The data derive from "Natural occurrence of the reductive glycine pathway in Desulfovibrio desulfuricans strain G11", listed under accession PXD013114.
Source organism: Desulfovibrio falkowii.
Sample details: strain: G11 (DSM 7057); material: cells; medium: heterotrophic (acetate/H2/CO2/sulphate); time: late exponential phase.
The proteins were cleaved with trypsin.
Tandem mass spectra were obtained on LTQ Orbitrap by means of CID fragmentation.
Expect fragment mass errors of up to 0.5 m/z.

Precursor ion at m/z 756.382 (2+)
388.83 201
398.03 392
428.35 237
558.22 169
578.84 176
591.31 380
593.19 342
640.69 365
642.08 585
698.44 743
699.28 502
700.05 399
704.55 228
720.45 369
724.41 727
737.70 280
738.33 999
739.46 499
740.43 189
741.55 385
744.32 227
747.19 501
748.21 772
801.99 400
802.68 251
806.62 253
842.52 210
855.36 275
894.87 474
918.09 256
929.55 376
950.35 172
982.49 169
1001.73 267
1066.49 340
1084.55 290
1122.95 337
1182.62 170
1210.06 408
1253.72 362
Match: DNTPVMLTGHITGR (secure)
Modified residues: none
Bonds covered: 6 of 13
Protein match: YgiW/YdeI family stress tolerance OB fold protein (Defa_18060, A0ABQ0E933)
Residues: 52-65
Taxon: Desulfovibrio falkowii
Order not shown by the fragments: D1-N2, V5-L7, T8-G9, I11-R14
Annotation: 642.08 = y12^2, 747.19 = prec-18^2, 741.55 = y7, 591.31 = y11^2, 929.55 = b9, 1066.49 = b10, 1084.55 = y10, 855.36 = b8-17, 428.35 = b4